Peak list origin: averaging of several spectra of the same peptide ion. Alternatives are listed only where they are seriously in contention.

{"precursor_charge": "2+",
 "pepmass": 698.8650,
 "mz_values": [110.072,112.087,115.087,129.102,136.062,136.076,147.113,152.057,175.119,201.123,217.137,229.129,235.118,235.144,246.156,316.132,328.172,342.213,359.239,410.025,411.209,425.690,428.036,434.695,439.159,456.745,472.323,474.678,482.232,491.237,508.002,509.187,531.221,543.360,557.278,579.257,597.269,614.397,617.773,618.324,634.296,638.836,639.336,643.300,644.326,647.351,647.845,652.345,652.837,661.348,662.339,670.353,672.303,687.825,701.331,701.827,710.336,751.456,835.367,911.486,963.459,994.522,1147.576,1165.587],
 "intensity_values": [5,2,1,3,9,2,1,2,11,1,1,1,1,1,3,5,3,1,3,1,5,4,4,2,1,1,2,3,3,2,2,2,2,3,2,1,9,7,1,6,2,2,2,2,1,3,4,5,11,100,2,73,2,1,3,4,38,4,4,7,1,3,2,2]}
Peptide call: (+57.02)-GGRT(+57.02)C(+57.02)HAAIIAR
Probability: 90%
Cleavages seen: 9 of 11
Peak labels:
110.072,Imm-H
112.087,Imm-R-17
175.119,y1
229.129,y2-17
246.156,y2
328.172,b3
342.213,y3-17
359.239,y3
472.323,y4
543.360,y5
614.397,y6
751.456,y7
911.486,y8

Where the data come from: The sample derives from Escherichia coli. Fragmentation mode: HCD.